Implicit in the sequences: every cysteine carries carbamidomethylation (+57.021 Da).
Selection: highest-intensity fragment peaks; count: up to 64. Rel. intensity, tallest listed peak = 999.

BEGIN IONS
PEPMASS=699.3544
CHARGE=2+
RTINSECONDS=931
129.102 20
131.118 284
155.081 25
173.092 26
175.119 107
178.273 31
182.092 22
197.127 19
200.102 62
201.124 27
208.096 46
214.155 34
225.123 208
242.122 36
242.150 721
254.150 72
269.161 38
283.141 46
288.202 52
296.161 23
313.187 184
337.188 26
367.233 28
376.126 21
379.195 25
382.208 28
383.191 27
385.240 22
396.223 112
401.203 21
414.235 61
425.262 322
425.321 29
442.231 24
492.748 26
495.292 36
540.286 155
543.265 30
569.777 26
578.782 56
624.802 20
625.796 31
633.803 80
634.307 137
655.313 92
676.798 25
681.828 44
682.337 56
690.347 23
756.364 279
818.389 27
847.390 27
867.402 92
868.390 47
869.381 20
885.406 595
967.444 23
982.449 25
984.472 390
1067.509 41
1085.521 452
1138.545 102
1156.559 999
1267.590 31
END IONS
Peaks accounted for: 175.119 [y1+]; 288.202 [y2+]; 425.262 [y3+]; 540.286 [y4+]; 655.313 [y5+]; 756.364 [y6+]; 885.406 [y7+]; 984.472 [y8+]; 1085.521 [y9+]; 543.265 [y9++]; 1156.559 [y10+]; 578.782 [y10++]; 242.150 [b2+]; 313.187 [b3+]; 414.235 [b4+]; 867.402 [y7-H2O+]; 967.444 [y8-NH3+]; 1067.509 [y9-H2O+]; 1138.545 [y10-H2O+]; 569.777 [y10-H2O++]; 1267.590 [y11-NH3+]; 633.803 [y11-H2O++]; 225.123 [b2-NH3+]; 296.161 [b3-NH3+]; 396.223 [b4-H2O+]; 495.292 [b5-H2O+]; 214.155 [a2+]; 690.347 [precursor-H2O++]; 155.081 [int. AT-H2O]; 173.092 [int. AT]; 200.102 [int. QA]; 201.124 [int. TV]; 401.203 [int. ATVE]
Putative peptide: LQATVETDDHIR (confidence 99%)
Mods: none
Monoisotopic mass: 1396.6947 Da
Precursor mass error: -0.3 ppm
Matched intensity: 80%
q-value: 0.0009
Protein: Lipopolysaccharide-responsive and beige-like anchor protein (Lrba, Q9ESE1)
Location: 2765-2776
Precursor neutral mass: 1396.694 Da

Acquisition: Sample: Mus musculus. Anti-Myc bead pull-down, SDS-PAGE gel band excision, reduction/alkylation, digestion with trypsin, chymotrypsin or elastase, C18 nanoLC, Orbitrap Fusion Lumos data-dependent MS/MS. Experimental condition: strain: HEK293T; extract: trypsin digest. The enzyme used for digestion was trypsin. Instrument used: Orbitrap Fusion Lumos.